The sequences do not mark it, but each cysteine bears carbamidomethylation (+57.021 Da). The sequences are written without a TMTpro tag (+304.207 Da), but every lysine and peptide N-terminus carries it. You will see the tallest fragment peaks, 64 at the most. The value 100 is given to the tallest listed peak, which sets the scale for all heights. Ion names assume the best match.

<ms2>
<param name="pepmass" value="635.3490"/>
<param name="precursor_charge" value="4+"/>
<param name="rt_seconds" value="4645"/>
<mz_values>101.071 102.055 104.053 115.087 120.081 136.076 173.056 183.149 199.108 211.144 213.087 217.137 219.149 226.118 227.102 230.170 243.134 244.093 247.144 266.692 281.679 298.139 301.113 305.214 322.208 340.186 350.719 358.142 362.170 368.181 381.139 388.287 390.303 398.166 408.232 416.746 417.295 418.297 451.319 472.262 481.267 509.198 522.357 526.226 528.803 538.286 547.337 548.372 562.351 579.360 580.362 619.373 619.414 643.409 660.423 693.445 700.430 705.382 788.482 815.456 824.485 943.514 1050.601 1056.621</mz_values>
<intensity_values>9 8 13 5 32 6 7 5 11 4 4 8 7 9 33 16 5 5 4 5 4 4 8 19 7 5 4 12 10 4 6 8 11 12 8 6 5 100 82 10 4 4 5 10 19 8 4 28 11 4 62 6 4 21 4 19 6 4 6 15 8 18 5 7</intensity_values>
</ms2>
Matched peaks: b1+ (418.297) | y1+ (451.319) | y2+ (580.362) | internal PE (227.102) | immonium F (120.081) | b3+ (643.409) | y3+ (693.445) | tag ion (305.214) | b6+ (943.514) | b5+ (815.456) | immonium M (104.053) | internal PQGD (398.166) | internal PEM (358.142) | a1+ (390.303) | internal PE-CO (199.108) | y2-H2O+ (562.351) | internal PQGDQ (526.226) | internal FVD (362.170) | internal PQ (226.118) | immonium Q (101.071) | internal QGD (301.113) | y4+ (824.485) | immonium E (102.055) | internal GD (173.056) | internal FV-CO (219.149) | b4+ (700.430) | internal DQ (244.093) | internal IE (243.134) | y2-H2O++ (281.679) | internal APE (298.139) | internal FV (247.144)
Interpretation: LPQGDQLFVDAPEMIEK
Est. probability: 99%
PTMs: only the fixed ones | Formula: C102[13C]14H186N22[15N]4O34S | Mass error: -1.1 ppm | Backbone bonds with an ion: 9 of 16 | Order taken from the database: P2-Q3, L7-E13

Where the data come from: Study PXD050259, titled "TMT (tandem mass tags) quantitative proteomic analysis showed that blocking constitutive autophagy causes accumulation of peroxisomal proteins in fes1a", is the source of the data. Organism: Arabidopsis thaliana. Experimental condition: material: seedlings; medium: MS solid medium. Digestion: trypsin. The instrument was Q Exactive HF, and the fragmentation method was HCD.